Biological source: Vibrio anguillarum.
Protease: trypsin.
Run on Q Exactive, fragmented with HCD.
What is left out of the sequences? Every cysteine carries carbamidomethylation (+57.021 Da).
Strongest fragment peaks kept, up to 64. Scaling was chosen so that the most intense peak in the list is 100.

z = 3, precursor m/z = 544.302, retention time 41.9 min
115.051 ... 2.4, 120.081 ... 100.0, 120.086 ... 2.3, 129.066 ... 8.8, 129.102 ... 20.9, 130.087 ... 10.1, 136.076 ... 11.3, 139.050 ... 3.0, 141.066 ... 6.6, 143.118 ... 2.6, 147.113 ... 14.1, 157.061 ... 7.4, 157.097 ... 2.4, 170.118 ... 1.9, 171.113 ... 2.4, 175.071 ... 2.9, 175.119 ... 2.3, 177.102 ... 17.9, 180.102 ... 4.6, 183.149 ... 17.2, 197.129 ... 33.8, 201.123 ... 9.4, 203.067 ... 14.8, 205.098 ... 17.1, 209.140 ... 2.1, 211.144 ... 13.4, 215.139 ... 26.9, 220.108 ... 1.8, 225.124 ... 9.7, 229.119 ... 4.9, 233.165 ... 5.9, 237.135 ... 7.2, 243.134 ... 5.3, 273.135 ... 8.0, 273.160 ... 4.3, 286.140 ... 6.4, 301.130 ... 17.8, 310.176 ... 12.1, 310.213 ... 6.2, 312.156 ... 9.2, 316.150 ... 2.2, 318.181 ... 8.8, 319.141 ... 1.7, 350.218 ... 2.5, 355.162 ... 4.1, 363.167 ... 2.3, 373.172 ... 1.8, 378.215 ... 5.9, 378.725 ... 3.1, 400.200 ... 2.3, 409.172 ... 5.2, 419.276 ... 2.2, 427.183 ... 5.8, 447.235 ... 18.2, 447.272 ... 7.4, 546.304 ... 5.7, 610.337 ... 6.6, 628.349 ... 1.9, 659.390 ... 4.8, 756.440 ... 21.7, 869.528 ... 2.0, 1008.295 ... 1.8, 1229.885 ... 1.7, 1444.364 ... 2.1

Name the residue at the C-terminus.
Lysine, i.e. K.

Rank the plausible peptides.
ELSDLGFLPLVHYK [0.99]

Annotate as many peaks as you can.
imm F = 120.08, y1-H2O = 129.10, y1-NH3 = 130.09, imm Y = 136.08, internal LG-CO = 143.12, y1 = 147.11, internal LG = 171.11, internal SD-CO = 175.07, internal GF-CO = 177.10, internal LP-CO = 183.15, internal LS = 201.12, internal SD = 203.07, internal GF = 205.10, internal VH-CO = 209.14, internal LP = 211.14, a2 = 215.14, b2-H2O = 225.12, internal DL = 229.12, internal VH = 237.14, b2 = 243.13, internal HY-CO = 273.14, internal DLG = 286.14, internal HY = 301.13, y2 = 310.18, internal PLV = 310.21, b3-H2O = 312.16, internal LSD = 316.15, internal LGF = 318.18, internal LVH = 350.22, internal SDLG = 373.17, y6 2+ = 378.73, internal VHY = 400.20, b4-H2O = 427.18, y3 = 447.24, internal PLVH = 447.27, y4 = 546.30, internal PLVHY = 610.34, y5 = 659.39, y6 = 756.44, y7 = 869.53

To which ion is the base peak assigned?
At m/z 120.081 the ion is imm F, which denotes the immonium ion of phenylalanine.

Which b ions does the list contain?
b2.

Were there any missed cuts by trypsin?
No missed sites.